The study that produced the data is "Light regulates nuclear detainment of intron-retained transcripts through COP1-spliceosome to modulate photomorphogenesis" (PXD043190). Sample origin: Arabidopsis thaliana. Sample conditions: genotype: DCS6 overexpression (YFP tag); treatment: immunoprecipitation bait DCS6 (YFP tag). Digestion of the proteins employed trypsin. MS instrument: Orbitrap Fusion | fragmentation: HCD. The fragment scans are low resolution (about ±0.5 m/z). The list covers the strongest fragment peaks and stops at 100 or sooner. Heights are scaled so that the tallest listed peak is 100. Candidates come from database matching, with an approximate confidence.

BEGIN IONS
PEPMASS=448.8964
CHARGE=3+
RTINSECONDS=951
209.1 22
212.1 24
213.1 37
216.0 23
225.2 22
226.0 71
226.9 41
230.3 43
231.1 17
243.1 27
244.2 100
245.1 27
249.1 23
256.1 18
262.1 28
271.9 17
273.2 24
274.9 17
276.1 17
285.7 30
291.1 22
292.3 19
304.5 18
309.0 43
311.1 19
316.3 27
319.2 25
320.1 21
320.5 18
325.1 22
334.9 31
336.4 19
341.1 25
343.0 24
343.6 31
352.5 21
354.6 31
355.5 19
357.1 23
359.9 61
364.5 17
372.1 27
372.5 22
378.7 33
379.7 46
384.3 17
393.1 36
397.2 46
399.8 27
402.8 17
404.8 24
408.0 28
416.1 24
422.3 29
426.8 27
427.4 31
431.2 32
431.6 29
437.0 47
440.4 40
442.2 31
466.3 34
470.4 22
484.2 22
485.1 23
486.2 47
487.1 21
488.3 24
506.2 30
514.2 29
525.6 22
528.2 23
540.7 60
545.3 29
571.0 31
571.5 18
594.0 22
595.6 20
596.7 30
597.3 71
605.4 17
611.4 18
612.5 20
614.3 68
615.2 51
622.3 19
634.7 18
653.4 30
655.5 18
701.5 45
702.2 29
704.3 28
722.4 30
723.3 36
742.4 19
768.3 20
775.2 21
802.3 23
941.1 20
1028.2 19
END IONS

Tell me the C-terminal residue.
It is lysine (K).

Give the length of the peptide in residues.
12 residues long.

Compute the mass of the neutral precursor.
M = (m/z − 1.00728) × 3 = 1343.667 Da.

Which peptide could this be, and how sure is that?
TKSPETSQNQPK 99%

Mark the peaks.
244.2: y2
614.3: y5
486.2: y4
701.5: y6
466.3: y8²⁺
487.1: y4 13C
622.3: y11²⁺

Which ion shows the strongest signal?
Ion y2 is the peak at m/z 244.2: the last 2 residues (PK), charge 1+.

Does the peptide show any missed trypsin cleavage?
The sequence shows 1: after K2.

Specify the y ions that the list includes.
y2, y4, y5, y6, y8 and y11.